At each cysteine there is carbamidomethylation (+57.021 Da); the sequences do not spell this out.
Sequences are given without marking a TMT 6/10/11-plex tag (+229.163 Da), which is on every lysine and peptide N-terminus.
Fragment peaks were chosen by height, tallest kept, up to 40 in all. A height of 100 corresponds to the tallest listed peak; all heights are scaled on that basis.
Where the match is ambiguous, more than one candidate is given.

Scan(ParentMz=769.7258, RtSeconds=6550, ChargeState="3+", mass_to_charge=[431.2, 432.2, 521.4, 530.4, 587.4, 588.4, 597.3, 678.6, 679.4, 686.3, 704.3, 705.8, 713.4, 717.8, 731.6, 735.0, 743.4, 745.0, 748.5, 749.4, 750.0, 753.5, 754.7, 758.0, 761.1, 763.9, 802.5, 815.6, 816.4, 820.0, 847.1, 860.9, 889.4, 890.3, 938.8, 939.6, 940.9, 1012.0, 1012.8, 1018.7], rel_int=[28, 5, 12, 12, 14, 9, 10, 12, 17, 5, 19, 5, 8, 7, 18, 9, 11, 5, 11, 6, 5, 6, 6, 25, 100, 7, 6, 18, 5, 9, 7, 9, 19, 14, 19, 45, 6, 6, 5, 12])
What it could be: {"GPAVGIDLGTTYSCVGVFQH": "90%"}
Modified residues: only the fixed ones
Elemental formula: C100[13C]4H160N25[15N]O31S
Calculated monoisotopic mass: 2306.1568 Da
Error: -0.5 ppm
Matched intensity: 26%
Bond coverage: 7 of 19
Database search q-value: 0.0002
Organism: Mus musculus
Termini: one end was not made by the enzyme
Stretches of unproven order: G1-D7, G9-S13, F18-H20
Peak annotations: 431.2 y3 | 432.2 y3 isotope | 530.4 y4 | 587.4 y5 | 678.6 y12^2+ | 686.3 y6 | 731.6 b13^2+ | 735.0 y13^2+ | 763.9 parent-H2O^3+ | 802.5 b14-H2O^2+ | 860.9 b15^2+ | 889.4 b16^2+

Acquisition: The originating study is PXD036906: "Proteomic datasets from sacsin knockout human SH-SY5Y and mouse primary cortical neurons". The sample material stems from Mus musculus. Enzyme used for proteolysis: trypsin. Peptides were fragmented with CID. Fragments were measured at unit resolution, so match them within 0.5 m/z.